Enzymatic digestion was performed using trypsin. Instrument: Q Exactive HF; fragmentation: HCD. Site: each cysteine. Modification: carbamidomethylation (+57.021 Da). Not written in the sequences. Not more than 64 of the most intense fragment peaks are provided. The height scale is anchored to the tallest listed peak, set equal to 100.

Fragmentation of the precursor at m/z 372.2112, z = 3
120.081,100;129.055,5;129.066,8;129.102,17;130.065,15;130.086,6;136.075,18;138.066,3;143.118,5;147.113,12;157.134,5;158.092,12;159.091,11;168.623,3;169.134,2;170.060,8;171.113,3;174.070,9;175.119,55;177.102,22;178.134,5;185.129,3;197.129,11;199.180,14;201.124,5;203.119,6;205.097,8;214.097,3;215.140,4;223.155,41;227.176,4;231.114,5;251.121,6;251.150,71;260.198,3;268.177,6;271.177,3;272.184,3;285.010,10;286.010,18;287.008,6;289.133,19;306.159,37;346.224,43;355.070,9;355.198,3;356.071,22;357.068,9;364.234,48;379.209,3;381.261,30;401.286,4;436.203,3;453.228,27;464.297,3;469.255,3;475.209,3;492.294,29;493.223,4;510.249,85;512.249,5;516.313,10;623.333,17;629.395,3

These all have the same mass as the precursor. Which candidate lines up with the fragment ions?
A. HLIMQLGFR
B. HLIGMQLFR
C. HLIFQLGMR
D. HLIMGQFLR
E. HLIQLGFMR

E; HLIQLGFMR.

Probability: 0.99
Annotation: {"120.081": "imm. F", "510.249": "y4", "251.150": "b2", "175.119": "y1", "364.234": "b3", "346.224": "b3-H2O", "223.155": "a2", "306.159": "y2", "492.294": "b4", "453.228": "y3", "177.102": "internal-GF-CO", "289.133": "y2-NH3", "623.333": "y5", "199.180": "internal-LI-CO", "158.092": "y1-NH3", "205.097": "internal-GF", "143.118": "internal-LG-CO", "227.176": "internal-LI", "493.223": "y4-NH3", "436.203": "y3-NH3", "464.297": "a4", "171.113": "internal-LG"}